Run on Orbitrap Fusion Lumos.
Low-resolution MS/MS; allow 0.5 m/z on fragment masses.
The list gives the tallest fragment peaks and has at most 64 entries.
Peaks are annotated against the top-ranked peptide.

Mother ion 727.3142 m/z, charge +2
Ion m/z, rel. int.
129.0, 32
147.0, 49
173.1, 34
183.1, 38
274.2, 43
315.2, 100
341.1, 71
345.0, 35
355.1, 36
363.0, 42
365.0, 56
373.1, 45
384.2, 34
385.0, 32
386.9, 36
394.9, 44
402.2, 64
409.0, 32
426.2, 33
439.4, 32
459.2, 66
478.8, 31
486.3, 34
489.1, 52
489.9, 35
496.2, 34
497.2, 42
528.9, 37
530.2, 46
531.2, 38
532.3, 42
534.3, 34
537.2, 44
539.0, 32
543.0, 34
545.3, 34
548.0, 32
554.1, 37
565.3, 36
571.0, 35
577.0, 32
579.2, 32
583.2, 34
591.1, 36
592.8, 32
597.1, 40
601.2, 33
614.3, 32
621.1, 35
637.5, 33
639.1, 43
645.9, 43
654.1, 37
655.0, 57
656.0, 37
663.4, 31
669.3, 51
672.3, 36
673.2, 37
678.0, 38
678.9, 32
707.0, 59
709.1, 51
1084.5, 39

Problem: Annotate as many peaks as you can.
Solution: y1 +K = 147.0; y3 +PA = 315.2; y4 +S = 402.2; y6 +GA = 530.2; y7 +A = 601.2; y8 +A = 672.3; b2 +GD = 173.1; y1-H2O = 129.0; y12-H3PO4 = 1084.5; b4-H3PO4 = 355.1; b5-H3PO4 = 426.2; precursor-H3PO4++ = 678.0

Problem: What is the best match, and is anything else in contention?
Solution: GDVT(+79.97)AEEAAGASPAK
Posterior probability: 99%
Next best: n/a

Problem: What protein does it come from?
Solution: MARCKS-related protein (Marcksl1, P28667), residues 11 to 25.